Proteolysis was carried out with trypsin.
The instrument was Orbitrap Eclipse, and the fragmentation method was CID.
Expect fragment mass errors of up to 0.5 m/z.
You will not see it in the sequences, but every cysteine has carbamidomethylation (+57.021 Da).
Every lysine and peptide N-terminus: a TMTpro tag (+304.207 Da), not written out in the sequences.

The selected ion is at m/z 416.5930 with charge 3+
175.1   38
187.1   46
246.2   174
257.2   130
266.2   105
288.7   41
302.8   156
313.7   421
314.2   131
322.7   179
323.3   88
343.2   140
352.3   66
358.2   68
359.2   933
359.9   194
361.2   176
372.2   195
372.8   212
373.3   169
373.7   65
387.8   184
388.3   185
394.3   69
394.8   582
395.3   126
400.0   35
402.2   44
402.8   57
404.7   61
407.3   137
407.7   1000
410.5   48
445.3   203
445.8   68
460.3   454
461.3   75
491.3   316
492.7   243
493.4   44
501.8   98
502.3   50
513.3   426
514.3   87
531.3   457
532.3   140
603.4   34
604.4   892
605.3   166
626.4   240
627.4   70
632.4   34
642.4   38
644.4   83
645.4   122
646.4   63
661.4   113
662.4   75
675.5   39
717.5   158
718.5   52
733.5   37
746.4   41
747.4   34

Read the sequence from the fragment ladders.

The precursor's neutral mass is 1246.757 Da, given m/z 416.5930 and charge 3+.

y ions read from the C-terminal end; the starting point is water plus a proton (19.018):
y1 175.1: +156.1 = R
y2 246.2: +71.1 = A
y3 359.2: +113.0 = L/I
y4 460.3: +101.1 = T
y5 531.3: +71.0 = A
y6 644.4: +113.1 = L/I
What is left from the last y ion to MH+: 603.4 = a gap that fits L/I + W, after taking off the terminal +304.21 (order open)

b ladder as read from the N-terminus, with a proton (1.007) as the base:
b? 491.3: +490.3 = a gap that fits W, or A + D, or E + G, or S + V, after taking off the terminal +304.21 (order open)
b? 604.4: +113.1 = L/I
b? 717.5: +113.1 = L/I

From these steps alone: <gap 490.3>LLATLAR. I and L are not distinguished.

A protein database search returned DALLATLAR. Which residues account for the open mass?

Gap 490.3 -> (tmtpro)-DA (490.271)
Peptide mass: 1246.757 Da (calculated).

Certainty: almost certain, 99%
Assigned peaks: 175.1 y1+; 246.2 y2+; 359.2 y3+; 460.3 y4+; 531.3 y5+; 266.2 y5++; 644.4 y6+; 322.7 y6++; 491.3 b2+; 604.4 b3+; 717.5 b4+; 394.8 b5++; 445.3 b6++; 501.8 b7++; 626.4 y6-H2O+; 461.3 y4+ M+1; 532.3 y5+ M+1; 605.3 b3+ M+1; 718.5 b4+ M+1